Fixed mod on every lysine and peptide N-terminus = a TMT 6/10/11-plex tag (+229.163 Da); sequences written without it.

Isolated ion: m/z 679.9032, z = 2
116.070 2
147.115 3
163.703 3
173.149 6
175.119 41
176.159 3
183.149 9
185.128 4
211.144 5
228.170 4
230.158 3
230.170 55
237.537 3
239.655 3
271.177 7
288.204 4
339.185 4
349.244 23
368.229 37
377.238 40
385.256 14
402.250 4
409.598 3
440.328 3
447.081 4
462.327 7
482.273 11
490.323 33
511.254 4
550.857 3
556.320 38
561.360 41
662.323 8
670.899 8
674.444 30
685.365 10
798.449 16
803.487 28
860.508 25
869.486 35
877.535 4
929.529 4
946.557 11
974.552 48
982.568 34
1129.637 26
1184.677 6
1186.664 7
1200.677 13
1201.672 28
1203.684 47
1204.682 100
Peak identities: 175.119 = y1 +R, 288.204 = y2 +L, 385.256 = y3 +P, 556.320 = y5 +GN, 685.365 = y6 +E, 798.449 = y7 +L, 869.486 = y8 +A, 982.568 = y9 +L, 377.238 = b1 +F, 490.323 = b2 +L, 561.360 = b3 +A, 674.444 = b4 +L, 803.487 = b5 +E, 860.508 = b6 +G, 974.552 = b7 +N, 1184.677 = b9 +PL, 271.177 = y2-17, 368.229 = y3-17, 482.273 = y4-17, 349.244 = a1, 462.327 = a2, 946.557 = a7, 670.899 = precursor-18^2, 183.149 = internal PL-28, 185.128 = internal LA, 211.144 = internal PL, 230.170 = intact tag
Rank 1: FLALEGNPLR
Reliability: near certain, 99%
Theoretical neutral mass: 1357.7921 Da
Precursor mass error: -0.2 ppm
Matched intensity: 68%
Bond coverage: 9 of 9
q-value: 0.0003
Protein: Leucine-rich repeat-containing protein 40 (LRRC40, A0A8C0Q7C2)
Location: 870-879
Observed mass: 1357.792 Da
Order not fixed by the main ion series: none

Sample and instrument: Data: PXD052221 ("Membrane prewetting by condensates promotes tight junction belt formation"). Origin (species): Canis lupus familiaris. Conditions of this sample: strain: MDCK-II. Digestion: trypsin. Instrument: Orbitrap Fusion Lumos.